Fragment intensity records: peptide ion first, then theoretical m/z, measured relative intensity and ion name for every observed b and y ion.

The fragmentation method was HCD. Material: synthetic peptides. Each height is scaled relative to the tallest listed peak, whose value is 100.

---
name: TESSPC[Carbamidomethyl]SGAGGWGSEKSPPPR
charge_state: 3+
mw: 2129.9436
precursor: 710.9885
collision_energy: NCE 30
peakList:
  175.1190: 3  # y1
  231.0975: 47  # b2
  318.1296: 10  # b3
  369.2245: 4  # y3
  405.1616: 5  # b4
  466.2773: 21  # y4
  553.3093: 13  # y5
  627.8149: 10  # y12 2+
  663.3335: 7  # y13 2+
  691.8442: 15  # y14 2+
  735.3602: 21  # y15 2+
  815.3755: 17  # y16 2+
  863.9019: 100  # y17 2+
  907.4180: 18  # y18 2+
  950.9340: 35  # y19 2+
  954.5003: 7  # y9
  1254.6226: 8  # y12
  1469.7131: 5  # y15

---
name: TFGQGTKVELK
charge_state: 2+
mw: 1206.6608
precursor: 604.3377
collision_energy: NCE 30
peakList:
  147.1128: 67  # y1
  249.1234: 59  # b2
  260.1969: 69  # y2
  306.1448: 14  # b3
  389.2395: 12  # y3
  434.2034: 10  # b4
  451.7689: 10  # y8 2+
  480.2797: 100  # y9 2+
  491.2249: 10  # b5
  553.8138: 38  # y10 2+
  592.2725: 24  # b6
  774.4720: 50  # y7
  948.4785: 47  # b9
  959.5520: 91  # y9

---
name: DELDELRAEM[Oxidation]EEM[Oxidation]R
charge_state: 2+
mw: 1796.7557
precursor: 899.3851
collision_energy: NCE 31
peakList:
  175.1190: 48  # y1
  245.0768: 55  # b2
  322.1544: 75  # y2
  358.1609: 10  # b3
  451.1969: 14  # y3
  473.1878: 8  # b4
  598.7736: 30  # y9 2+
  602.2304: 8  # b5
  663.2949: 100  # y10 2+
  727.2750: 7  # y5
  777.3503: 47  # y12 2+
  841.8716: 73  # y13 2+
  871.4156: 13  # b7
  1071.4952: 45  # b9
  1476.6158: 39  # b12

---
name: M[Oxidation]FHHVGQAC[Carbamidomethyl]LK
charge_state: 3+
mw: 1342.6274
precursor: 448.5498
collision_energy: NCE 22
peakList:
  147.1128: 18  # y1
  285.1181: 9  # b4 2+
  295.1111: 10  # b2
  334.6523: 22  # b5 2+
  363.1630: 18  # b6 2+
  388.2102: 30  # y7 2+
  420.2275: 8  # y3
  432.1700: 13  # b3
  456.7396: 33  # y8 2+
  462.7109: 9  # b8 2+
  491.2646: 32  # y4
  525.2691: 98  # y9 2+
  542.7262: 10  # b9 2+
  569.2289: 49  # b4
  598.8033: 42  # y10 2+
  619.3232: 27  # y5
  668.2973: 4  # b5
  676.3447: 100  # y6
  775.4131: 17  # y7
  912.4720: 3  # y8
  924.4145: 2  # b8

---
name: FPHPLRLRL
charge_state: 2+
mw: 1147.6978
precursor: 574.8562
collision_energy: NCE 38
peakList:
  132.1019: 31  # y1
  245.1284: 32  # b2
  288.2030: 17  # y2
  382.1874: 100  # b3
  384.2661: 49  # y6 2+
  452.7956: 84  # y7 2+
  501.3220: 91  # y8 2+
  509.3089: 31  # b8 2+
  767.5250: 95  # y6
  904.5839: 38  # y7

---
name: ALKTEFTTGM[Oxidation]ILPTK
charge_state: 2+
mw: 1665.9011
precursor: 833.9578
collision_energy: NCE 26
peakList:
  147.1128: 7  # y1
  185.1284: 6  # b2
  313.2234: 12  # b3
  345.2133: 100  # y3
  414.2711: 20  # b4
  458.2973: 16  # y4
  543.3137: 18  # b5
  571.3813: 3  # y5
  605.3128: 2  # b11 2+
  690.3821: 14  # b6
  741.8973: 84  # y13 2+
  775.4382: 14  # y7
  791.4298: 6  # b7
  798.4393: 8  # y14 2+
  876.4859: 16  # y8
  892.4775: 6  # b8
  949.4989: 2  # b9
  977.5336: 27  # y9
  1096.5343: 2  # b10
  1124.6021: 37  # y10
  1209.6184: 13  # b11
  1253.6447: 29  # y11
  1322.7024: 50  # b12
  1354.6923: 58  # y12
  1482.7872: 3  # y13

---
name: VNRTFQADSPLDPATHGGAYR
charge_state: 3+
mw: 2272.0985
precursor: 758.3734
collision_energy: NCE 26
peakList:
  175.1190: 3  # y1
  214.1186: 1  # b2
  330.6642: 8  # y6 2+
  338.1823: 1  # y2
  370.2197: 2  # b3
  373.7008: 1  # b6 2+
  381.1881: 9  # y7 2+
  409.2194: 1  # y3
  416.7067: 3  # y8 2+
  465.2330: 100  # y9 2+
  466.2408: 9  # y4
  466.7329: 3  # b8 2+
  471.2674: 1  # b4
  510.2489: 5  # b9 2+
  522.7465: 11  # y10 2+
  523.2623: 17  # y5
  558.7753: 4  # b10 2+
  579.2885: 1  # y11 2+
  615.3173: 2  # b11 2+
  618.3358: 3  # b5
  627.8149: 14  # y12 2+
  660.3212: 14  # y6
  671.3309: 17  # y13 2+
  672.8307: 6  # b12 2+
  721.3572: 2  # b13 2+
  728.8444: 1  # y14 2+
  746.3944: 6  # b6
  756.8757: 1  # b14 2+
  761.3689: 10  # y7
  764.3630: 1  # y15 2+
  807.3995: 1  # b15 2+
  817.4315: 5  # b7
  828.3923: 1  # y16 2+
  832.4060: 6  # y8
  875.9290: 2  # b16 2+
  904.4398: 1  # b17 2+
  929.4588: 44  # y9
  932.4584: 22  # b8
  952.4503: 1  # y18 2+
  1019.4905: 23  # b9
  1044.4857: 12  # y10
  1050.0007: 1  # b20 2+
  1087.5223: 1  # y20 2+
  1157.5698: 4  # y11
  1229.6273: 5  # b11
  1254.6226: 3  # y12
  1341.6545: 1  # y13
  1344.6543: 43  # b12
  1512.7441: 1  # b14
  1613.7919: 1  # b15

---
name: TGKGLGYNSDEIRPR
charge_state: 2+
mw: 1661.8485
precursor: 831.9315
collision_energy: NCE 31
peakList:
  175.1190: 20  # y1
  272.1717: 70  # y2
  287.1714: 26  # b3
  344.1928: 32  # b4
  428.2728: 12  # y3
  457.2769: 38  # b5
  514.2984: 14  # b6
  541.3569: 50  # y4
  575.2860: 4  # y9 2+
  603.7968: 21  # y10 2+
  660.3387: 14  # y11 2+
  670.3995: 100  # y5
  677.3617: 12  # b7
  688.8495: 43  # y12 2+
  744.8757: 13  # b14 2+
  752.8970: 42  # y13 2+
  781.4077: 21  # y14 2+
  785.4265: 7  # y6
  791.4046: 12  # b8
  872.4584: 10  # y7
  878.4366: 4  # b9
  986.5014: 18  # y8
  993.4636: 67  # b10
  1122.5062: 18  # b11
  1149.5647: 11  # y9
  1206.5862: 32  # y10
  1235.5902: 4  # b12
  1319.6703: 6  # y11
  1376.6917: 16  # y12
  1391.6914: 30  # b13

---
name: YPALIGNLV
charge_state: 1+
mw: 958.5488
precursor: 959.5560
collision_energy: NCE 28
peakList:
  231.1703: 3  # y2
  261.1234: 13  # b2
  332.1605: 44  # b3
  345.2133: 3  # y3
  402.2347: 4  # y4
  445.2445: 100  # b4
  515.3188: 23  # y5
  558.3286: 84  # b5
  615.3501: 24  # b6
  628.4028: 18  # y6
  699.4399: 3  # y7
  729.3930: 50  # b7
  796.4927: 16  # y8
  842.4771: 62  # b8